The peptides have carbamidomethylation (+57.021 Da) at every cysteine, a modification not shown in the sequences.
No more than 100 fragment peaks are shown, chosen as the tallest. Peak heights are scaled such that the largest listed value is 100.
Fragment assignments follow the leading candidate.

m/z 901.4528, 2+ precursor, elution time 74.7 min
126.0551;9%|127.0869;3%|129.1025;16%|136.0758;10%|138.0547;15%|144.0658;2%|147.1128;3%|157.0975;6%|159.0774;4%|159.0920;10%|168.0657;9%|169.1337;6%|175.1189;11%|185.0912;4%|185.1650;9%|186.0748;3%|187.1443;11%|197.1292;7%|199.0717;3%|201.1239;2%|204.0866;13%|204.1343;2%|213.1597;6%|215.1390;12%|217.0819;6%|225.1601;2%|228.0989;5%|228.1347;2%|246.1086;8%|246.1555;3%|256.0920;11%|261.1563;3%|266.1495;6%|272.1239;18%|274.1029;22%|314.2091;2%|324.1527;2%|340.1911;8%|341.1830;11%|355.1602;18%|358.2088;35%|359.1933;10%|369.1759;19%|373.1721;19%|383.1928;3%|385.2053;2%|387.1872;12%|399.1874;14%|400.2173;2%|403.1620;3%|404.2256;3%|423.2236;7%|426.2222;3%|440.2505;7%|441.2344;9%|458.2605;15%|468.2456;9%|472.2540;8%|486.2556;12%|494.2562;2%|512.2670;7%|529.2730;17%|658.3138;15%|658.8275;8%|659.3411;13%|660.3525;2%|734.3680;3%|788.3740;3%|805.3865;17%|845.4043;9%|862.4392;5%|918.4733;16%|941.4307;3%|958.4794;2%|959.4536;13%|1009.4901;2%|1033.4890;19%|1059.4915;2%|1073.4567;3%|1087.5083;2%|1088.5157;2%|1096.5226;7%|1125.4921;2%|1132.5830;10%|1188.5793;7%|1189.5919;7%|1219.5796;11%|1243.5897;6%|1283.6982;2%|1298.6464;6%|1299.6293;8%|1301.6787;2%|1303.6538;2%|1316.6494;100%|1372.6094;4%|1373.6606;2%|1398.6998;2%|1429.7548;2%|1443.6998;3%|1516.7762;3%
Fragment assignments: y1 at 147.1128, y2 at 204.1343, y3 at 261.1563, y4 at 358.2088, y5 at 472.2540, y6 at 529.2730, y7 at 658.3138, y8 at 805.3865, y9 at 918.4733, y10 at 1033.4890, y13 at 1316.6494, y13²⁺ at 658.8275, b2 at 157.0975, b3 at 272.1239, b4 at 373.1721, b5 at 486.2556, y4-NH3 at 341.1830, y13-H2O at 1298.6464, y13-NH3 at 1299.6293, b4-H2O at 355.1602, b5-H2O at 468.2456, a2 at 129.1025, a5 at 458.2605, int(PS) at 185.0912, int(TL-CO) at 187.1443, int(TL-H2O) at 197.1292, int(DT-H2O) at 199.0717, int(TL) at 215.1390, int(DT) at 217.0819, int(GDT-H2O) at 256.0920, int(GDT) at 274.1029, int(GDTL) at 387.1872, int(PSVD) at 399.1874, int(PSVDLF) at 659.3411
Potential peptides:
- VGDTLPSVDLFEGNPGGK [secure]
Modified residues: none
Precursor mass error: +0.9 ppm
Matched intensity: 58%
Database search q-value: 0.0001
Source protein: Peroxiredoxin-5 (DPMN_086553, A0A9D4KR41)
Position in protein: 36-53
Protein's organism: Dreissena polymorpha
Observed mass: 1800.891 Da

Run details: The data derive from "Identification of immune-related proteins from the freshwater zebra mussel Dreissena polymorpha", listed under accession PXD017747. Species of origin: Dreissena polymorpha. Enzymatic digestion was performed using trypsin. Data acquired on Q Exactive HF.